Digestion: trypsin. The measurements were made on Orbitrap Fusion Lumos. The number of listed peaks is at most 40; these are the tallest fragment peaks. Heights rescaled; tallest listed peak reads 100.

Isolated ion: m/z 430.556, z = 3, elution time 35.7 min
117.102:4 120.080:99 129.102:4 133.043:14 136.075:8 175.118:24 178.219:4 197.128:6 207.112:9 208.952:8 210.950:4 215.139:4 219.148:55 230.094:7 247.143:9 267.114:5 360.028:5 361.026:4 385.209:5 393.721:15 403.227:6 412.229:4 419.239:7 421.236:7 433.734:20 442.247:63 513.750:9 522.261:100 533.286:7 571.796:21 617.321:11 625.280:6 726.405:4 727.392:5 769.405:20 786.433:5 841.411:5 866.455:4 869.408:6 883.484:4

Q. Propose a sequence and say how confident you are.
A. FVC(cam)PPNRPFR
Estimated confidence: 0.99
Lower-ranked matches: none

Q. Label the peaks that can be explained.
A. immonium F (120.080), immonium C(cam) (133.043), y1 (175.118), a2 (219.148), b2 (247.143), y6-NH3++ (385.209), y6++ (393.721), y3 (419.239), y7-NH3++ (433.734), y7++ (442.247), y8-NH3++ (513.750), y8++ (522.261), y9++ (571.796), y6-NH3 (769.405), y6 (786.433), y7-NH3 (866.455), y7 (883.484)

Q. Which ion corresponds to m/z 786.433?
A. m/z 786.433: y6, the last 6 residues (PNRPFR), charge 1+.

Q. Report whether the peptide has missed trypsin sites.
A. Missed cleavages: none.

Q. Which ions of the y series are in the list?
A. y1, y3, y6, y7, y8 and y9.

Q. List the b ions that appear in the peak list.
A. b2.